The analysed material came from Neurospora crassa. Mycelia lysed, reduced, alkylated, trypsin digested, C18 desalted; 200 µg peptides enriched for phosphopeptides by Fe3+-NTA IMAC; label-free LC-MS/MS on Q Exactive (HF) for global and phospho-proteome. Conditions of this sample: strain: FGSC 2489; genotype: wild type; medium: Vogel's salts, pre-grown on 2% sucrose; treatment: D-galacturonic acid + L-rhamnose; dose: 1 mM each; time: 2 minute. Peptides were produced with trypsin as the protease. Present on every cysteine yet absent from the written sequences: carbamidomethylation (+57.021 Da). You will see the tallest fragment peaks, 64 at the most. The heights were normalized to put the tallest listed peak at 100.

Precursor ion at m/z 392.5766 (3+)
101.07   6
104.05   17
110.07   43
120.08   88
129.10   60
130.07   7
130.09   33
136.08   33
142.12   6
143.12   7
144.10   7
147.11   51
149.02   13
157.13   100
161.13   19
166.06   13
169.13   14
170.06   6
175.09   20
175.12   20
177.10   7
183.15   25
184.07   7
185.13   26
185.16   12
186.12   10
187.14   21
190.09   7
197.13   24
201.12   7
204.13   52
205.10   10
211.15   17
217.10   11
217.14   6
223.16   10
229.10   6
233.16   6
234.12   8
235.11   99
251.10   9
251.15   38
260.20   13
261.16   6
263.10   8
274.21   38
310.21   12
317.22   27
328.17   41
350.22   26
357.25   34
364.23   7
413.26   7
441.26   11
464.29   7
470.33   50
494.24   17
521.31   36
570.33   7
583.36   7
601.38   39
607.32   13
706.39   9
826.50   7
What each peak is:
147.11 y1+ +K
260.20 y2+ +L
357.25 y3+ +P
470.33 y4+ +L
826.50 y7+ +LQD
350.22 b3+ +VIH
706.39 b6+ +LQD
129.10 y1-H2O+
130.09 y1-NH3+
185.16 a2+
101.07 imm Q
110.07 imm H
Possible identities:
* VIHLQDLPLK, probability 99%
Modifications: none; Formula: C55H94N14O14; Monoisotopic mass: 1174.7074 Da; Precursor mass error: +0.5 ppm; Backbone bonds with an ion: 5 of 9; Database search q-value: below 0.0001; Protein: Acetyl-coenzyme A transporter 1 (NCU09101, Q7SFP9); Residues: 569-578; Neutral mass: 1174.708 Da; Order not fixed by the main ion series: V1-H3, L4-D6